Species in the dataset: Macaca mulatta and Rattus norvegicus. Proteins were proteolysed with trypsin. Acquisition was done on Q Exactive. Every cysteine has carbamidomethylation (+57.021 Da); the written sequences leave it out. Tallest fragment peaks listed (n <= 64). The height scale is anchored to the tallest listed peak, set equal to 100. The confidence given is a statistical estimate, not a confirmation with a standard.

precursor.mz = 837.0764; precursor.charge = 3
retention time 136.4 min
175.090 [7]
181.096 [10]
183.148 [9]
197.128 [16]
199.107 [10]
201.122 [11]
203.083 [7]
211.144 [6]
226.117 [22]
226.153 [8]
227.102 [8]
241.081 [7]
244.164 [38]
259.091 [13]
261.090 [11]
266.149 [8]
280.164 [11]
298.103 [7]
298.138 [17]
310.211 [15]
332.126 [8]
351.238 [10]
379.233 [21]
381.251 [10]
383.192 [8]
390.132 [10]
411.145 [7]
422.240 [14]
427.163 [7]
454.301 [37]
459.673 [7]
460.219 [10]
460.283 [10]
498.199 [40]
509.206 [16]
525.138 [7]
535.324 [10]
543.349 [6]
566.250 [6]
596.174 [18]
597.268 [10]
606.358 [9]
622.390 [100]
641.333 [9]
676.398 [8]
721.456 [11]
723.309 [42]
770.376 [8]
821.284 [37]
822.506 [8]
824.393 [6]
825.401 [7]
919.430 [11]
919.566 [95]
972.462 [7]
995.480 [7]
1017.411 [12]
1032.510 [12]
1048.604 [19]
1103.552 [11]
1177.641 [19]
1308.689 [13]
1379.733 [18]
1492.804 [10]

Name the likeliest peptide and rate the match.
  MS(+79.97)PEAPQPVIAMEEPTVPAPLPK (0.99)

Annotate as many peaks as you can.
175.090 [internal AM-28], 181.096 [internal PT-18], 183.148 [internal PL-28], 197.128 [internal PV], 199.107 [internal PT], 201.122 [internal TV], 203.083 [internal AM], 211.144 [internal PL], 226.117 [internal PQ], 226.153 [y2-18], 227.102 [internal PE], 241.081 [internal EE-18], 244.164 [y2], 259.091 [internal EE], 261.090 [internal ME], 266.149 [internal PAP], 298.138 [internal PEA], 310.211 [internal PVI], 332.126 [internal AME], 379.233 [internal PAPL], 381.251 [internal PVIA], 390.132 [internal MEE], 422.240 [internal PQPV], 427.163 [b4-98], 454.301 [y4], 460.283 [y9(2+)], 498.199 [b5-98], 525.138 [b4], 535.324 [internal PQPVI], 596.174 [b5], 606.358 [internal PQPVIA], 622.390 [y6], 641.333 [internal PVIAME], 721.456 [y7], 723.309 [b7-98], 821.284 [b7], 822.506 [y8], 919.430 [b9-98], 919.566 [y9], 1017.411 [b9], 1032.510 [b10-98], 1048.604 [y10], 1103.552 [b11-98], 1177.641 [y11], 1308.689 [y12], 1379.733 [y13], 1492.804 [y14]

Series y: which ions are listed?
y2, y4, y6, y7, y8, y9, y10, y11, y12, y13 and y14.